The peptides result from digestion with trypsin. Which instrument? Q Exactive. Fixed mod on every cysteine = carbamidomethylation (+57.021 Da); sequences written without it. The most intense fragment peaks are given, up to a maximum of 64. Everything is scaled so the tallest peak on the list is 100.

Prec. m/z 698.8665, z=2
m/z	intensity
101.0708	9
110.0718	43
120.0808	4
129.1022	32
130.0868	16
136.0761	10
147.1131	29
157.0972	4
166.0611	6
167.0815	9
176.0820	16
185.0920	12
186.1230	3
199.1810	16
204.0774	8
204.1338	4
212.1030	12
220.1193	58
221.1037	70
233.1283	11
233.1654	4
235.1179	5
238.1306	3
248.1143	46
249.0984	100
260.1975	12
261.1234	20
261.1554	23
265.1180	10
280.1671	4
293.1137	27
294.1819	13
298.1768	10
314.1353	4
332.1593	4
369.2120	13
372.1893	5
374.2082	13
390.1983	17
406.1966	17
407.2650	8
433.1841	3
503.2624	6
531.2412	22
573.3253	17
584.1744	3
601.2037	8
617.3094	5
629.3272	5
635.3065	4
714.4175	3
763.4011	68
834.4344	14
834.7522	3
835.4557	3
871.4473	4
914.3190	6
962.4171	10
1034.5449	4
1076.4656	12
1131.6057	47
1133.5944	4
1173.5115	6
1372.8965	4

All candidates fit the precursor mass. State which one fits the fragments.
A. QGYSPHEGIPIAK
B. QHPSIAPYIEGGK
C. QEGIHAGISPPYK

B

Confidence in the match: confident
Interpreted peaks:
- 147.1131: y1
- 204.1338: y2
- 261.1554: y3
- 390.1983: y4
- 763.4011: y7
- 834.4344: y8
- 1034.5449: y10
- 1131.6057: y11
- 129.1022: y1-18
- 130.0868: y1-17
- 186.1230: y2-18
- 372.1893: y4-18
- 248.1143: b2-18
- 249.0984: b2-17
- 433.1841: b4-17
- 617.3094: b6-17
- 101.0708: a1
- 238.1306: a2
- 157.0972: int PS-28
- 167.0815: int PS-18
- 185.0920: int PS
- 233.1283: int PY-28
- 235.1179: int HP
- 261.1234: int PY
- 280.1671: int PSI-18
- 298.1768: int PSI
- 332.1593: int APY
- 369.2120: int PSIA
- 374.2082: int PYI
- 406.1966: int YIE
- 629.3272: int PSIAPY
- 110.0718: Imm-H
- 136.0761: Imm-Y